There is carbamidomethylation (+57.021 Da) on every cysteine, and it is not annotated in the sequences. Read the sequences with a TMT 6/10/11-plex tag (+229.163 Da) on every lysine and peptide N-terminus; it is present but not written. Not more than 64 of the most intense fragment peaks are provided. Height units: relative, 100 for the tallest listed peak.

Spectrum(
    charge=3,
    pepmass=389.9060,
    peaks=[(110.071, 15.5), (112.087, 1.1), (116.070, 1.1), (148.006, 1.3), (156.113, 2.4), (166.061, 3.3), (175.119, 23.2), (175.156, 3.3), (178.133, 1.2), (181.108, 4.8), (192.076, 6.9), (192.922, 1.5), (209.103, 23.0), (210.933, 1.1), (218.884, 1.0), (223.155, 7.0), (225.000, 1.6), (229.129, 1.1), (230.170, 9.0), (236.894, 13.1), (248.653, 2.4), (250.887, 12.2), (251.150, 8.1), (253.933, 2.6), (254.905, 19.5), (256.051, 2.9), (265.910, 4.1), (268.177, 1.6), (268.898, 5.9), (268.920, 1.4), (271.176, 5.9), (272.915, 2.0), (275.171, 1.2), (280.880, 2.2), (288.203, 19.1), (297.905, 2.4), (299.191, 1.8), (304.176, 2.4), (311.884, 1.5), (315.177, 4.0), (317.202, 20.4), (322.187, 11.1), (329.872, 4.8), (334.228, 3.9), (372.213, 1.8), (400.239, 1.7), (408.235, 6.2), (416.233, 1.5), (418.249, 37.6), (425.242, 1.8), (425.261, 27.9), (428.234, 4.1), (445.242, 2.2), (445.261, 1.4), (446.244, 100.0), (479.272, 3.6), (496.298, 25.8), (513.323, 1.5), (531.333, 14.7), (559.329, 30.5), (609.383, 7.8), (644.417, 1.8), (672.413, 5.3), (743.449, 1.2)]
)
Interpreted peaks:
  175.119 y1
  288.203 y2
  425.261 y3
  496.298 y4
  248.653 y4^2
  609.383 y5
  317.202 b1
  446.244 b2
  559.329 b3
  672.413 b4
  743.449 b5
  271.176 y2-NH3
  408.235 y3-NH3
  479.272 y4-NH3
  428.234 b2-H2O
  418.249 a2
  531.333 a3
  644.417 a4
  181.108 int. AH-CO
  209.103 int. AH
  223.155 int. HL-CO
  251.150 int. HL
  322.187 int. LAH
  110.071 imm(H)
  112.087 imm(R-NH3)
  230.170 whole tag
Candidates:
  SELLAHLR | 99%
Calculated monoisotopic mass: 1166.6974 Da
Backbone bonds with an ion: 7 of 7
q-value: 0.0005
From protein: Collagen alpha-3(VI) chain (Col6a3, E9PWQ3)
Location: 699-706
Protein's organism: Mus musculus
Observed mass: 1166.696 Da
Order taken from the database: none

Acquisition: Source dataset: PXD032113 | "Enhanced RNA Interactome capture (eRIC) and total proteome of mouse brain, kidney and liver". Sample species: Mus musculus. The sample: strain: C57BL/6J; genotype: wild type. The proteins were cleaved with trypsin. The measurements were made on Orbitrap Fusion Lumos.